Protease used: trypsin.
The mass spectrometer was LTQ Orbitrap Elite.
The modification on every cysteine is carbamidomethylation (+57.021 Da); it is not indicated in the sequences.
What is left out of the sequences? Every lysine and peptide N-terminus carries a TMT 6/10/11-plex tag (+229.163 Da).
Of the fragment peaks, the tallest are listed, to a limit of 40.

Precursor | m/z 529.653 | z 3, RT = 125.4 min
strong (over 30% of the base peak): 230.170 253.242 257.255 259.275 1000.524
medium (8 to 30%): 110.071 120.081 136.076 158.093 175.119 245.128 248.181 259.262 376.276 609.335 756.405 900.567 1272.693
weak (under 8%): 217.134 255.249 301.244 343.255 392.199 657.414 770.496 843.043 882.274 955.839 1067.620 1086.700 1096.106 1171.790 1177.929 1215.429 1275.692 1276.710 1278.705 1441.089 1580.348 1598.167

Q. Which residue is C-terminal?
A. R, arginine.

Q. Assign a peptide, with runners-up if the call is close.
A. KPFFLYTGR, secure, 99%

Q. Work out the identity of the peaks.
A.
  120.081 imm. F
  136.076 imm. Y
  158.093 y1-NH3
  175.119 y1
  230.170 whole tag
  392.199 internal PFF
  609.335 y5
  756.405 y6
  1000.524 y8